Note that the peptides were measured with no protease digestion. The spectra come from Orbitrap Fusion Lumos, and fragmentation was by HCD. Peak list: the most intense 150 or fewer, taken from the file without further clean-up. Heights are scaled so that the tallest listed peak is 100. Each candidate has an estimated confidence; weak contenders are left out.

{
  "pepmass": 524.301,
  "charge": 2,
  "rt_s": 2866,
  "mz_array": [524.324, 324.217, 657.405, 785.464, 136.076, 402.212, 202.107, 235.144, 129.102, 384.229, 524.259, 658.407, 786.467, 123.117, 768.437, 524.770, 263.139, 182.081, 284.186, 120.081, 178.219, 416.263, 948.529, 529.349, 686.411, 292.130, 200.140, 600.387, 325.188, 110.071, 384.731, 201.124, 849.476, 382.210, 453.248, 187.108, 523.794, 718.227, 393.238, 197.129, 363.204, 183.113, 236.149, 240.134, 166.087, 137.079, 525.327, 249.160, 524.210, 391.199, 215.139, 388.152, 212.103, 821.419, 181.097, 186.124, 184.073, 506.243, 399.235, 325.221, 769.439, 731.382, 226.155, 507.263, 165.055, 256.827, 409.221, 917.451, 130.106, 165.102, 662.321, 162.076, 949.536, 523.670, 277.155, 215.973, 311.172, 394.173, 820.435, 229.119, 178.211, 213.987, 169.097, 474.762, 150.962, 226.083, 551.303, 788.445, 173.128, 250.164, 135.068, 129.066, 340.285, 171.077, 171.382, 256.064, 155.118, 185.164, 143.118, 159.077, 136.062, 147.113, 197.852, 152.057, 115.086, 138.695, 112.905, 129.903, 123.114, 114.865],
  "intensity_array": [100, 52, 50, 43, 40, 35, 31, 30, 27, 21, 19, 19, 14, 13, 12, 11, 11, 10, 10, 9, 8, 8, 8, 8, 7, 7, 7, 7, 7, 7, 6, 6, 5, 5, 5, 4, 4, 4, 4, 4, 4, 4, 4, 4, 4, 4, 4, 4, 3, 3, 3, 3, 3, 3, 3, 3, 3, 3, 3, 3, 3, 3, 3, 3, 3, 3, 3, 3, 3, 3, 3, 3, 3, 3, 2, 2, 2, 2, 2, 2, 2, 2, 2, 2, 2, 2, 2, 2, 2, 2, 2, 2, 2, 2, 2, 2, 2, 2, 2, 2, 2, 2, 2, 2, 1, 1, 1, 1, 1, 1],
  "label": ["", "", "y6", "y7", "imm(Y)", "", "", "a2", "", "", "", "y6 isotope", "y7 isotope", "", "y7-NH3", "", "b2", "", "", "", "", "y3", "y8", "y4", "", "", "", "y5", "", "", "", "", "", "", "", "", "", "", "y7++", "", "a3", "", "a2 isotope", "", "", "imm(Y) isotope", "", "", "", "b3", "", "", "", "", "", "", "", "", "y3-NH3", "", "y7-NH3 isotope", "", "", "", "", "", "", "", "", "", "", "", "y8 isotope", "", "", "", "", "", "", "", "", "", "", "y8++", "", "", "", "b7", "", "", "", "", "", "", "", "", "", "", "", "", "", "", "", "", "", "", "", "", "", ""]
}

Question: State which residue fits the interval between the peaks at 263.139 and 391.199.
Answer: They sit 128.060 apart, and that matches glutamine (Q) (residue mass 128.059).

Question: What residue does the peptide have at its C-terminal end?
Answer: Leucine or isoleucine (L/I).

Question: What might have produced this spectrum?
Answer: VYQGAIRQI
Probability correct: 99%